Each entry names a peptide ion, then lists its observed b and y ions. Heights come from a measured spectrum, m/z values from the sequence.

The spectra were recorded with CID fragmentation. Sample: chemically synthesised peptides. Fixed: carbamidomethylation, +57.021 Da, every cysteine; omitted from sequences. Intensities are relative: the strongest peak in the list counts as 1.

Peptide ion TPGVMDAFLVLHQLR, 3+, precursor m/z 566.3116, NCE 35
175.119,0.023 y1;
199.108,0.061 b2;
256.129,0.037 b3;
277.164,0.066 y4++;
288.203,0.021 y2;
333.706,0.052 y5++;
355.198,0.080 b4;
383.240,0.039 y6++;
416.262,0.084 y3;
439.782,0.033 y7++;
486.238,0.029 b5;
513.316,0.035 y8++;
553.320,0.258 y4;
601.265,0.024 b6;
606.348,0.119 y10++;
641.337,0.047 b12++;
666.405,0.130 y5;
671.869,0.819 y11++;
672.302,0.819 b7;
705.366,0.041 b13++;
721.403,0.080 y12++;
749.914,1.000 y13++;
761.908,0.016 b14++;
765.473,0.068 y6;
798.440,0.107 y14++;
819.371,0.052 b8;
878.557,0.018 y7;
932.455,0.069 b9;
1025.625,0.006 y8;
1031.523,0.051 b10;
1096.663,0.002 y9;
1144.607,0.013 b11;
1211.690,0.005 y10

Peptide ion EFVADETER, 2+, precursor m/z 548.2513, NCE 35
175.119,0.061 y1;
277.118,0.136 b2;
304.162,0.117 y2;
325.143,0.005 y5++;
360.662,0.014 y6++;
376.187,0.096 b3;
405.209,0.335 y3;
410.196,0.246 y7++;
447.224,0.057 b4;
483.730,0.012 y8++;
534.252,0.461 y4;
562.251,0.013 b5;
649.279,0.912 y5;
691.293,0.020 b6;
720.316,1.000 y6;
792.341,0.007 b7;
819.384,0.285 y7;
921.384,0.012 b8;
966.453,0.008 y8

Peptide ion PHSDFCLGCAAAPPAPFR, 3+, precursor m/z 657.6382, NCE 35
210.124,0.003 y3++;
219.093,0.004 b4++;
235.119,0.005 b2;
245.642,0.008 y4++;
294.169,0.020 y5++;
322.151,0.006 b3;
322.187,0.006 y2;
342.695,0.344 y6++;
372.642,0.007 b6++;
378.214,0.026 y7++;
413.732,0.008 y8++;
419.240,0.049 y3;
429.184,0.013 b7++;
437.178,0.019 b4;
449.251,0.009 y9++;
457.695,0.008 b8++;
490.277,0.026 y4;
529.266,0.043 y10++;
537.710,0.032 b9++;
573.229,0.104 b10++;
584.246,0.028 b5;
587.330,0.127 y5;
608.747,0.211 b11++;
614.319,0.029 y12++;
644.266,1.000 b12++;
684.383,0.711 y6;
692.792,0.028 b13++;
694.334,0.006 y13++;
741.319,0.019 b14++;
744.277,0.017 b6;
755.420,0.220 y7;
776.837,0.063 b15++;
825.364,0.013 b16++;
825.382,0.013 y15++;
826.457,0.068 y8;
857.361,0.020 b7;
897.494,0.022 y9;
898.898,0.029 b17++;
914.383,0.009 b8;
1057.525,0.006 y10;
1074.413,0.012 b9;
1114.546,0.005 y11;
1145.450,0.010 b10;
1216.487,0.021 b11;
1227.630,0.002 y12;
1287.525,0.112 b12

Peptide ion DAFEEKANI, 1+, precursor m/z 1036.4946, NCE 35
317.182,0.004 y3;
334.140,0.027 b3;
445.277,0.175 y4;
463.182,0.073 b4;
574.320,0.219 y5;
592.225,0.288 b5;
703.362,0.082 y6;
720.320,0.154 b6;
791.357,1.000 b7;
850.430,0.089 y7;
905.400,0.605 b8;
921.468,0.230 y8

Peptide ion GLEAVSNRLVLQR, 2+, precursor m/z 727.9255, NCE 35
300.155,0.037 b3;
303.178,0.032 y2;
371.193,0.054 b4;
392.761,0.009 y6++;
414.222,0.010 b8++;
416.262,0.117 y3;
449.783,0.013 y7++;
470.261,0.034 b5;
493.299,0.016 y8++;
515.330,0.085 y4;
520.298,0.008 b10++;
542.833,0.019 y9++;
557.293,0.014 b6;
576.840,0.008 b11++;
578.352,1.000 y10++;
628.414,0.135 y5;
640.870,0.007 b12++;
642.873,0.038 y11++;
671.336,0.008 b7;
699.415,0.027 y12++;
784.515,0.010 y6;
827.437,0.080 b8;
898.558,0.013 y7;
940.521,0.063 b9;
985.590,0.022 y8;
1039.589,0.228 b10;
1084.659,0.010 y9;
1152.674,0.142 b11;
1155.696,0.006 y10;
1280.732,0.253 b12;
1284.738,0.002 y11

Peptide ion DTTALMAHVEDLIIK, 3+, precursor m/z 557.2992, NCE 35
187.144,0.001 y3++;
217.082,0.067 b2;
260.197,0.004 y2;
301.200,0.010 y5++;
318.130,0.008 b3;
373.281,0.013 y3;
389.167,0.035 b4;
415.255,0.007 y7++;
421.197,0.007 b8++;
483.785,0.027 y8++;
486.365,0.026 y4;
502.251,0.034 b5;
519.303,0.112 y9++;
584.823,0.210 y10++;
592.766,0.003 b11++;
601.392,0.004 y5;
633.291,0.013 b6;
641.365,0.438 y11++;
676.884,0.252 y12++;
704.328,0.013 b7;
705.850,0.023 b13++;
727.408,1.000 y13++;
730.435,0.015 y6;
762.392,0.006 b14++;
829.503,0.011 y7;
841.387,0.002 b8;
940.456,0.002 b9;
966.562,0.006 y8;
1410.693,0.001 b13

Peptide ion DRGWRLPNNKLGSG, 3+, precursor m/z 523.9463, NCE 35
163.071,0.054 y2;
165.082,0.002 b3++;
220.093,0.041 y3;
231.140,0.005 y5++;
258.122,0.020 b4++;
272.135,0.089 b2;
288.161,0.022 y6++;
329.157,0.031 b3;
333.177,0.042 y4;
336.172,0.206 b5++;
345.182,0.012 y7++;
392.714,0.062 b6++;
393.709,0.119 y8++;
441.241,0.218 b7++;
450.251,0.086 y9++;
498.262,0.459 b8++;
515.236,0.425 b4;
528.301,0.005 y10++;
555.284,0.273 b9++;
575.315,0.051 y6;
619.331,1.000 b10++;
621.341,0.076 y11++;
649.852,0.351 y12++;
671.337,0.058 b5;
675.873,0.637 b11++;
689.358,0.137 y7;
704.384,0.286 b12++;
727.902,0.004 y13++;
747.900,0.178 b13++;
784.421,0.012 b6;
786.410,0.148 y8;
881.474,0.012 b7;
899.495,0.034 y9;
995.517,0.002 b8;
1109.560,0.002 b9

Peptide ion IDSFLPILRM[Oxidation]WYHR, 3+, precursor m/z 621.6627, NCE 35
175.119,0.004 y1;
229.118,0.064 b2;
238.124,0.004 y3++;
312.178,0.012 y2;
316.150,0.017 b3;
331.164,0.013 y4++;
404.682,0.010 y5++;
463.219,0.066 b4;
475.241,0.032 y3;
482.732,0.058 y6++;
528.316,0.027 b9++;
576.303,0.114 b5;
595.816,0.047 y8++;
601.834,0.039 b10++;
644.343,0.685 y9++;
661.320,0.011 y4;
673.356,0.012 b6;
694.873,0.009 b11++;
700.885,0.263 y10++;
774.419,0.152 y11++;
776.405,0.020 b12++;
786.440,0.036 b7;
817.935,1.000 y12++;
844.935,0.030 b13++;
875.448,0.302 y13++;
899.524,0.005 b8;
964.457,0.005 y6;
1055.625,0.002 b9;
1077.541,0.007 y7;
1202.660,0.001 b10

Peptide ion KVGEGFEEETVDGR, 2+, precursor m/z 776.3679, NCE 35
228.171,0.013 b2;
232.140,0.353 y2;
285.192,0.015 b3;
347.167,0.100 y3;
374.187,0.003 b7++;
403.188,0.002 y7++;
414.235,0.095 b4;
446.236,0.061 y4;
471.256,0.030 b5;
503.230,0.015 b9++;
541.243,0.004 y9++;
547.283,0.293 y5;
553.754,0.004 b10++;
569.754,0.006 y10++;
603.288,0.007 b11++;
618.325,0.097 b6;
634.276,0.016 y11++;
660.801,0.007 b12++;
662.786,0.031 y12++;
676.326,0.292 y6;
689.312,0.008 b13++;
712.320,0.234 y13++;
747.367,0.141 b7;
805.369,0.415 y7;
876.410,0.122 b8;
934.411,0.427 y8;
1005.452,0.146 b9;
1081.480,0.215 y9;
1106.500,0.051 b10;
1138.501,0.793 y10;
1205.568,0.102 b11;
1267.544,0.101 y11;
1320.595,1.000 b12;
1324.565,0.950 y12;
1377.617,0.024 b13;
1423.634,0.325 y13

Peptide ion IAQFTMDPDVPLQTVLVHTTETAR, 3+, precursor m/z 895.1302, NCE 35
289.151,0.001 y5++;
313.187,0.024 b3;
347.204,0.018 y3;
408.204,0.005 y7++;
457.738,0.007 y8++;
460.255,0.035 b4;
476.246,0.007 y4;
514.280,0.010 y9++;
561.303,0.039 b5;
577.294,0.007 y5;
614.338,0.008 y11++;
678.342,0.037 y6;
678.367,0.037 y12++;
692.344,0.054 b6;
734.910,0.007 y13++;
783.436,0.152 y14++;
807.371,0.149 b7;
815.401,0.055 y7;
832.970,0.110 y15++;
904.423,0.005 b8;
914.469,0.023 y8;
939.010,1.000 y17++;
996.523,0.572 y18++;
1003.524,0.020 b18++;
1019.450,0.022 b9;
1027.553,0.027 y9;
1054.048,0.004 b19++;
1062.044,0.453 y19++;
1104.572,0.006 b20++;
1112.568,0.396 y20++;
1118.519,0.032 b10;
1126.621,0.014 y10;
1186.102,0.332 y21++;
1215.571,0.005 b11;
1219.617,0.005 b22++;
1227.669,0.014 y11;
1285.650,0.012 y23++;
1328.656,0.008 b12;
1355.728,0.022 y12;
1456.714,0.002 b13;
1468.812,0.003 y13;
1565.865,0.015 y14;
1664.933,0.005 y15;
1868.983,0.001 b17;
1877.013,0.001 y17

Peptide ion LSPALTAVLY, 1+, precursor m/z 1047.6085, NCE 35
295.165,0.001 y2;
298.176,0.001 b3;
369.213,0.012 b4;
394.234,0.001 y3;
465.271,0.001 y4;
482.297,0.024 b5;
566.318,0.019 y5;
583.345,0.033 b6;
654.382,0.145 b7;
679.403,0.010 y6;
750.440,0.002 y7;
753.451,0.931 b8;
847.492,0.157 y8;
866.535,1.000 b9;
934.524,0.002 y9